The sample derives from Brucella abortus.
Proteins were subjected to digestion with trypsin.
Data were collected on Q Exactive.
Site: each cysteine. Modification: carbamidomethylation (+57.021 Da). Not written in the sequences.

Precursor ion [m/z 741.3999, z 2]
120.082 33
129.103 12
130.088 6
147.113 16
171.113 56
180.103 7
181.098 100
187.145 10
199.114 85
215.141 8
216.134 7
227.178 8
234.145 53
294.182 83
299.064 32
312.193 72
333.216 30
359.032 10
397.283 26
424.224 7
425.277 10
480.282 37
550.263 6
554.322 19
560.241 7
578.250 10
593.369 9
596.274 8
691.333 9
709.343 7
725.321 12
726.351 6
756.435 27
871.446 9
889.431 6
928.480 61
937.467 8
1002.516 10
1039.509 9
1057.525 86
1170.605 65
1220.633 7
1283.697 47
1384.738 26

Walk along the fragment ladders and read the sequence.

Neutral precursor mass: 1480.785 Da, from m/z 741.3999 at charge 2+.

Here is the y series, read from the C-terminus and starting from water plus a proton (19.018):
y1 147.113: +128.095 = K
y2 234.145: +87.032 = S
y3 333.216: +99.071 = V
y4 480.282: +147.066 = F
y5 593.369: +113.087 = L/I
y6 756.435: +163.066 = Y
y8 928.480: +172.045 = a gap (could be D + G, in either order)
y9 1057.525: +129.045 = E
y10 1170.605: +113.080 = L/I
y11 1283.697: +113.092 = L/I
y12 1384.738: +101.041 = T
Step from the last y ion to MH+: 97.05 = P

b series | from N-terminus | start H+ (1.007):
b? 312.193: +311.186 = a gap of unknown composition
b? 425.277: +113.084 = L/I
b? 554.322: +129.045 = E
b? 889.431: +335.109 = a gap of unknown composition
b? 1002.516: +113.085 = L/I

Combined: PTLLE(172.045 Da)YLFVSK. These steps give only the mass of each gap. Each L may be isoleucine.

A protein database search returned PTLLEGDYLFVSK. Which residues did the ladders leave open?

172.045 = GD (calculated 172.048)
Calculated mass 1480.781 Da; observed 1480.785 Da.

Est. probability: 0.99
Peaks accounted for: {"y1": 147.113, "y2": 234.145, "y3": 333.216, "y4": 480.282, "y5": 593.369, "y6": 756.435, "y8": 928.480, "y9": 1057.525, "y10": 1170.605, "y11": 1283.697, "y12": 1384.738, "b3": 312.193, "b4": 425.277, "b5": 554.322, "b8": 889.431, "b9": 1002.516, "y1-H2O": 129.103, "y1-NH3": 130.088, "y2-H2O": 216.134, "y9-H2O": 1039.509, "b2-H2O": 181.098, "b3-H2O": 294.182, "a2": 171.113, "a4": 397.283, "internal TL-CO": 187.145, "internal TL": 215.141, "internal YLF": 424.224, "imm(F)": 120.082}